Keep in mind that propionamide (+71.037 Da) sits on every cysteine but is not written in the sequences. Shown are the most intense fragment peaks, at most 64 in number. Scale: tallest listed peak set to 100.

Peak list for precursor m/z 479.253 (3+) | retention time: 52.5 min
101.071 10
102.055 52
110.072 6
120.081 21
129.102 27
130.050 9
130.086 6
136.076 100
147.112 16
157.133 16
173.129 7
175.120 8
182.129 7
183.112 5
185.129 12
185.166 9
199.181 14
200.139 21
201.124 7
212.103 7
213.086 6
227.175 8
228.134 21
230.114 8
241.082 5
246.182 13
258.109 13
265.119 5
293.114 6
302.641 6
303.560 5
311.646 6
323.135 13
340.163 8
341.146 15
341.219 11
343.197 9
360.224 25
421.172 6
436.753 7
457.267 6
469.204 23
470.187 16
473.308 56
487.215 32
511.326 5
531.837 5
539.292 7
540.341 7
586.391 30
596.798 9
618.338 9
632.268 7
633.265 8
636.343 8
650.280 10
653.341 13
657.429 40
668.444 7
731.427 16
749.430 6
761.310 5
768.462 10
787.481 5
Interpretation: QTQEYEALLNVK
Certainty: 99%
Modifications: none | Calculated mass: 1434.7355 Da | Intensity explained: 74% | Protein: KRT18 protein (KRT18, A6H7D3) | Protein positions: 371-382 | Species: Bos taurus | Measured neutral mass: 1434.737 Da
Marked peaks: y1+ (147.112), y2+ (246.182), y3+ (360.224), y4+ (473.308), y5+ (586.391), y6+ (657.429), b2+ (230.114), b4+ (487.215), b5+ (650.280), y1-H2O+ (129.102), y1-NH3+ (130.086), y3-NH3+ (343.197), y7-H2O+ (768.462), b2-H2O+ (212.103), b2-NH3+ (213.086), b3-H2O+ (340.163), b3-NH3+ (341.146), b4-H2O+ (469.204), b4-NH3+ (470.187), b5-H2O+ (632.268), b6-H2O+ (761.310), a1+ (101.071), internal AL-CO (157.133), internal AL (185.129), internal LL-CO (199.181), internal LN-CO (200.139), internal LL (227.175), internal LN (228.134), internal QE (258.109), internal EY-CO (265.119), internal EY (293.114), internal LLN (341.219), internal QEY (421.172), imm. E (102.055), imm. Y (136.076)

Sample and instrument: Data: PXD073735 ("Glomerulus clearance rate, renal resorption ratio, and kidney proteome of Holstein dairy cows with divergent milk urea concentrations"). Species of origin: Bos taurus. The study asks why Holstein dairy cows with high milk urea concentrations have lower renal clearance of urea, uric acid and creatinine. It compares renal clearance and the kidney cortex and medulla proteome of 9 high-milk-urea cows with 9 low-milk-urea cows kept on the same diet. Experimental condition: strain: German Holstein; material: kidney cortex and medulla; medium: total mixed ration, 15% crude protein. The protein sample was treated with trypsin for digestion. Run on Q Exactive HF.